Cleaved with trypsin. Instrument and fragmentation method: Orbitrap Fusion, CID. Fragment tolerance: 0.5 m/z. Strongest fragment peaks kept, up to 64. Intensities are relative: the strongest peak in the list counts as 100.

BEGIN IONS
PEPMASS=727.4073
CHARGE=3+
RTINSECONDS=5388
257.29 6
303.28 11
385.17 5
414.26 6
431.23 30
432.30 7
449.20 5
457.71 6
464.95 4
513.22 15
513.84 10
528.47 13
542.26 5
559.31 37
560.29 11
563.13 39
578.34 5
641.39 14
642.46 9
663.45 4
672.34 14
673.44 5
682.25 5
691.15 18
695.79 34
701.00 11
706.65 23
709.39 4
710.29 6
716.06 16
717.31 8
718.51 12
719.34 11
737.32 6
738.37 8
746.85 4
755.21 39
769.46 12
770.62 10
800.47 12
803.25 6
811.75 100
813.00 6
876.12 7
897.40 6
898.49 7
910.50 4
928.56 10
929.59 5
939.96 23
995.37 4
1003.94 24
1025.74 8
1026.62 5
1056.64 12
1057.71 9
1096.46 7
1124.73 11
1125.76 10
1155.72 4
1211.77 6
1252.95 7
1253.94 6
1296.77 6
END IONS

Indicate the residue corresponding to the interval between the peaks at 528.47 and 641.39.
A residue mass of 113.08, that of leucine or isoleucine (L/I), matches the observed gap of 112.92.

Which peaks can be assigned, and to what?
y2 303.28 | y3 431.23 | y4 559.31 | y5 672.34 | y6 800.47 | y7 928.56 | y7++ 464.95 | y8 1056.64 | y9 1155.72 | y9++ 578.34 | y11++ 706.65 | b3 528.47 | b4 641.39 | b5 769.46 | b7 1025.74 | b8 1124.73 | b8++ 563.13 | b10++ 691.15 | b11++ 755.21 | b12++ 811.75 | b15++ 1003.94 | y3-NH3 414.26 | y4-NH3 542.26 | y7-H2O 910.50 | y3 iso1 432.30 | y4 iso1 560.29 | y5 iso1 673.44 | y7 iso1 929.59 | b7 iso1 1026.62 | y8 iso1 1057.71 | b8 iso1 1125.76

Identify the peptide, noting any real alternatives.
[TMT6plex]-AQVLQQQVQQQIQQQR
Est. probability: 99%